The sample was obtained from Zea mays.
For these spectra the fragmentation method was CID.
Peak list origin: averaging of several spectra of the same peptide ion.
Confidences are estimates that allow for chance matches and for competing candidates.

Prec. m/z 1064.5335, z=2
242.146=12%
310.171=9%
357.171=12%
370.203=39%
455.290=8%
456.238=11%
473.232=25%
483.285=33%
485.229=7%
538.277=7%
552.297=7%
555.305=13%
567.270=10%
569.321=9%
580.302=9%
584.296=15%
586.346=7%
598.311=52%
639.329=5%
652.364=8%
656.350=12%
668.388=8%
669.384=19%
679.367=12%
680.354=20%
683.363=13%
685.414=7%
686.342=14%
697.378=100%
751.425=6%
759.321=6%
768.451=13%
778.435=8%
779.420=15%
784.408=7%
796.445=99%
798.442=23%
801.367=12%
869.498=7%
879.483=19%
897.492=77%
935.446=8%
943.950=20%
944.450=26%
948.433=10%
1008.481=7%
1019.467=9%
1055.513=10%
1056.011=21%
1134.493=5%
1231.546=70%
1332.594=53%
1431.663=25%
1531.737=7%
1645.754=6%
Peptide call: LQQLDVVTPDAFDNVYYK
Conf.: 0.99
Mods: none | Formula: C98H146N22O31 | Order not fixed by the main ion series: L1-Q2, N14-V15, Y17-K18
Peak labels: 310.171 -> y2 | 473.232 -> y3 | 686.342 -> y5 | 801.367 -> y6 | 948.433 -> y7 | 1019.467 -> y8 | 1134.493 -> y9 | 1231.546 -> y10 | 1332.594 -> y11 | 1431.663 -> y12 | 1645.754 -> y14 | 943.950 -> y16^2+ | 242.146 -> b2 | 370.203 -> b3 | 483.285 -> b4 | 598.311 -> b5 | 697.378 -> b6 | 796.445 -> b7 | 897.492 -> b8 | 580.302 -> b5-H2O | 679.367 -> b6-H2O | 680.354 -> b6-NH3 | 778.435 -> b7-H2O | 779.420 -> b7-NH3 | 879.483 -> b8-H2O | 455.290 -> a4 | 669.384 -> a6 | 768.451 -> a7 | 869.498 -> a8 | 1055.513 -> p-H2O^2+ | 1056.011 -> p-NH3^2+ | 357.171 -> int. QLD | 456.238 -> int. QLDV | 485.229 -> int. QQLD | 944.450 -> y16^2+ 13C